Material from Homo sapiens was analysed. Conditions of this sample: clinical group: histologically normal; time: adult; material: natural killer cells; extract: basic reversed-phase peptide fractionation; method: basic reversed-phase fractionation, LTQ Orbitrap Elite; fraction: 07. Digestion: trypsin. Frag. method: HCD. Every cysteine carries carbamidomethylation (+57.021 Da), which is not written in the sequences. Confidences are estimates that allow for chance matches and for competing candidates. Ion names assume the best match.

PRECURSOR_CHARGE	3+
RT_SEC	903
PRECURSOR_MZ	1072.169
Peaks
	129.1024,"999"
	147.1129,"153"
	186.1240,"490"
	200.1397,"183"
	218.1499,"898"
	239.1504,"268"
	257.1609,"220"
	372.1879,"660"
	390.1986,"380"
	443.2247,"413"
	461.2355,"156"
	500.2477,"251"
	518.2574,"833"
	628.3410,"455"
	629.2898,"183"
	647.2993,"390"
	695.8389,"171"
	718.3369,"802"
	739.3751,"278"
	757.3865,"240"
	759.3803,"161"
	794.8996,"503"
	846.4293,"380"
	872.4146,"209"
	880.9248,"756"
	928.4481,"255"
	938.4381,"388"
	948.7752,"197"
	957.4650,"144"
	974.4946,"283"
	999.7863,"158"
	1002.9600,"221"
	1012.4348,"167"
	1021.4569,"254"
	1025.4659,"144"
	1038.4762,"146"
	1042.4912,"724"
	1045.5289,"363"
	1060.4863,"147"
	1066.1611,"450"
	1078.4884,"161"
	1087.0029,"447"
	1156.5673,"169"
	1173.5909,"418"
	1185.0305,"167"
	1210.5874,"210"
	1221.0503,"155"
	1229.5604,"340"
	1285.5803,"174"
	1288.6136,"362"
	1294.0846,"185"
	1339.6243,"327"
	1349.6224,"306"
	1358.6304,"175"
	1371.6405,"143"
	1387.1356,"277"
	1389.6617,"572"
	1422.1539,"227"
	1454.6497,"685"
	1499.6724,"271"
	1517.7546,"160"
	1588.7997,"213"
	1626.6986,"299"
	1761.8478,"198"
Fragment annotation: 147.1129: y1, 218.1499: y2, 390.1986: y4, 461.2355: y5, 518.2574: y6, 647.2993: y7, 718.3369: y8, 846.4293: y9, 974.4946: y10, 1045.5289: y11, 1173.5909: y12, 1288.6136: y13, 1389.6617: y14, 1517.7546: y15, 759.3803: y15++, 1588.7997: y16, 794.8996: y16++, 880.9248: y18++, 938.4381: y19++, 1002.9600: y20++, 1038.4762: y21++, 1087.0029: y22++, 1229.5604: y25++, 1294.0846: y26++, 1422.1539: y29++, 186.1240: b2, 257.1609: b3, 372.1879: b4, 443.2247: b5, 500.2477: b6, 628.3410: b7, 757.3865: b8, 928.4481: b10, 1042.4912: b11, 1210.5874: b13, 1339.6243: b14, 1454.6497: b15, 1626.6986: b17, 1021.4569: b21++, 1185.0305: b24++, 129.1024: y1-H2O, 200.1397: y2-H2O, 629.2898: y7-H2O, 957.4650: y10-NH3, 1156.5673: y12-NH3, 1371.6405: y14-H2O, 872.4146: y18-NH3++, 1078.4884: y22-NH3++, 1221.0503: y25-NH3++, 1349.6224: y27-NH3++, 239.1504: b3-H2O, 739.3751: b8-H2O, 1025.4659: b11-NH3, 1066.1611: precursor-H2O+++
Possible sequences:
* GKADAGKEGNNPAEN[+0.9840]GDAKTDQAQKAEGAGDAK - 99%
Monoisotopic mass: 3213.4770 Da
Share of listed intensity explained: 91%
Bond coverage: 28 of 32
Protein: Non-histone chromosomal protein HMG-17 (HMGN2, P05204)
Residues the ladder does not order: G1-K2, G9-N10, G16-D17, G30-D31